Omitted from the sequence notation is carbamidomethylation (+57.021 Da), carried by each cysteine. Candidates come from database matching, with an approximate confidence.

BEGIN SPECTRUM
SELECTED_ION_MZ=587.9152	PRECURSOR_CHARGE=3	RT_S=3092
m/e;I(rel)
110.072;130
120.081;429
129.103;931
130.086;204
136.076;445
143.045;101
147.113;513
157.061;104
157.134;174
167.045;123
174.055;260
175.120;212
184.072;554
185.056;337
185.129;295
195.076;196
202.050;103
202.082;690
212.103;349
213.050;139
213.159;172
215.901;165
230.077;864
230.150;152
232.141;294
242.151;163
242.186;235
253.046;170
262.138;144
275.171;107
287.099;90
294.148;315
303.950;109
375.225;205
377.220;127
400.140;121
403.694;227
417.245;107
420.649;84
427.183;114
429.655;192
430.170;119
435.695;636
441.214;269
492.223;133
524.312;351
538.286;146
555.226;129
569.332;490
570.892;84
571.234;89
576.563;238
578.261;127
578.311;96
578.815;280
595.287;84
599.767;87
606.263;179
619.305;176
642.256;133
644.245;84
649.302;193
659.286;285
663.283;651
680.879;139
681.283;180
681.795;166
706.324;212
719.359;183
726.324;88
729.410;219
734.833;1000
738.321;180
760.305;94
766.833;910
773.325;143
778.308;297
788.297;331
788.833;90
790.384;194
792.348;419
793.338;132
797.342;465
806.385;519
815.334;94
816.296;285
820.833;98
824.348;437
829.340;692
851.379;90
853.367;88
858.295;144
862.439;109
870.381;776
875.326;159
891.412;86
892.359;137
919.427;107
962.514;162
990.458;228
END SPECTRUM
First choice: NDGNYRGDPNW[Dioxidation]FM[Oxidation]K
Chance of being right: 90%
Chemical formula: C75H104N22O26S
Precursor error: +1.4 ppm
Share of listed intensity explained: 48%
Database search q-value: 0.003
Protein: Transgelin (Tagln, P37804)
Protein's organism: Mus musculus
Measured neutral mass: 1760.724 Da
Fragment ions:
734.833	y12-CH4SO++
129.103	y1-H2O
766.833	y12++
230.077	b2
870.381	y6
202.082	a2
435.695	y6++
806.385	y6-CH4SO
147.113	y1
136.076	Imm-Y
824.348	y13++
120.081	Imm-F
792.348	y13-CH4SO++
294.148	y2
659.286	y4
441.214	y3
403.694	y6-CH4SO++
706.324	y11-CH4SO++
130.086	y1-NH3
738.321	y11++
875.326	b8-NH3
230.150	y2-CH4SO
773.325	y5
213.050	b2-NH3
892.359	b8
642.256	y4-NH3
492.223	internal YRGD
377.220	y3-CH4SO
430.170	internal PNW[Dioxidation]
427.183	y6-NH3++
760.305	b7-NH3
815.334	y13-H2O++
287.099	b3
599.767	y9++
595.287	y4-CH4SO

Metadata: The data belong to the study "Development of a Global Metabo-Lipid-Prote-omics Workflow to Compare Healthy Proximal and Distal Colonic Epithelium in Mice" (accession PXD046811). Organism of origin: Mus musculus. Sample details: genotype: wild type; health: healthy. The proteins had been digested by trypsin. Run on Q Exactive HF-X, fragmented with HCD.